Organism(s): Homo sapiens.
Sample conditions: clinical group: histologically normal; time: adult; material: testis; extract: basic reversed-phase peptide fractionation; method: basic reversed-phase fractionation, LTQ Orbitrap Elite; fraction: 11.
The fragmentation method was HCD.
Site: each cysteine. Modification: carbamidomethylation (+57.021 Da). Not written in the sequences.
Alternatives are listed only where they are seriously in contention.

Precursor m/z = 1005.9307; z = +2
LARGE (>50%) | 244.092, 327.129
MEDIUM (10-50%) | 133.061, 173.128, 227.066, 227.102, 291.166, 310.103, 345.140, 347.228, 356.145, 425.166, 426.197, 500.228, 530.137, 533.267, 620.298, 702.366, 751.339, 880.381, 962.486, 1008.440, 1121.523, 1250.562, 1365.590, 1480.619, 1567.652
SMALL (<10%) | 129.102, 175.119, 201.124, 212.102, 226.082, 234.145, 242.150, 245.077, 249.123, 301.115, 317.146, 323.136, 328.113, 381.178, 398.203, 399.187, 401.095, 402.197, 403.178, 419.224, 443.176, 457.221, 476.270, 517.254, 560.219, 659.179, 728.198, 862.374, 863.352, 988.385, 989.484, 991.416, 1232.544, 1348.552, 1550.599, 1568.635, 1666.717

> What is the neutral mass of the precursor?
The value is 2009.847 Da, the product of (m/z − 1.00728) and 2.

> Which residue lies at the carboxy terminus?
K, lysine.

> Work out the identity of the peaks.
327.129,b3-H2O
244.092,b2
345.140,b3
1567.652,y14
620.298,y6
1121.523,y10
1365.590,y12
751.339,y7
880.381,y8
426.197,b4-H2O
1008.440,y9
1480.619,y13
1250.562,y11
533.267,y5
291.166,y3
173.128,internal TV-CO
227.066,b2-NH3
1666.717,y15
991.416,y9-NH3
402.197,y4-NH3
328.113,b3-NH3
419.224,y4
226.082,b2-H2O
242.150,internal LQ
862.374,y8-H2O
129.102,y1-H2O
201.124,internal TV
234.145,y2
317.146,a3
245.077,internal N[Deamidated]E
863.352,y8-NH3

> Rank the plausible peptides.
1. DQTVSDN[Deamidated]ELQEMSNQGSK | 0.99

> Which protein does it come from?
Clusterin (CLU, P10909), residues 23 to 40.